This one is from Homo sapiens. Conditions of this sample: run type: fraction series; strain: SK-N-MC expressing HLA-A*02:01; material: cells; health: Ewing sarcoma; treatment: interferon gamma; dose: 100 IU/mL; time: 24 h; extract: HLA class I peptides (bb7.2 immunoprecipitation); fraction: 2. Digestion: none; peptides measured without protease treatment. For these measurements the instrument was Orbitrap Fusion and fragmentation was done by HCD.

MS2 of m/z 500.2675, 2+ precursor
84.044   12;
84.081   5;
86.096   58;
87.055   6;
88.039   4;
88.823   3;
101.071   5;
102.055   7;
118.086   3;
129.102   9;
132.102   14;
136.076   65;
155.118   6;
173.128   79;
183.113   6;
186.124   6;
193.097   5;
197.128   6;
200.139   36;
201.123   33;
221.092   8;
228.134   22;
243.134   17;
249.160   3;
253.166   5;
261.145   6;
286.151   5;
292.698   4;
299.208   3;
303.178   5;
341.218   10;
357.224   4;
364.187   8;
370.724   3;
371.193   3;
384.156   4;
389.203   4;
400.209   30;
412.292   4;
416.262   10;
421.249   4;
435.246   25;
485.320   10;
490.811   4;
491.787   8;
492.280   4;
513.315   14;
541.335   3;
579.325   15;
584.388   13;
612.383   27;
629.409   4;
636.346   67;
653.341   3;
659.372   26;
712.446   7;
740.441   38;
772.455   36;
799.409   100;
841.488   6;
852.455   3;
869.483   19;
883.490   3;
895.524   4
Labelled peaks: y3 (303.178), y4 (416.262), y5 (579.325), y6 (636.346), y7 (799.409), y7^2 (400.209), b2 (201.123), b3 (364.187), y3-NH3 (286.151), b2-H2O (183.113), a2 (173.128), int(YG-CO) (193.097), int(YG) (221.092), int(YGY) (384.156), immonium L/I (86.096), immonium Y (136.076)
Likeliest peptide: SLYGYLRGA
Certainty: 99%
Matched intensity: 51%
Bonds covered: 5 of 8
Protein's organism: Homo sapiens
Likely interfering peptide: SLRGVVQEL (2+, m/z 500.79): y1 (132.102), y2 (261.145), b3 (357.224), y3 (389.203), b5 (513.315), b6 (612.383), b7 (740.441), b8 (869.483)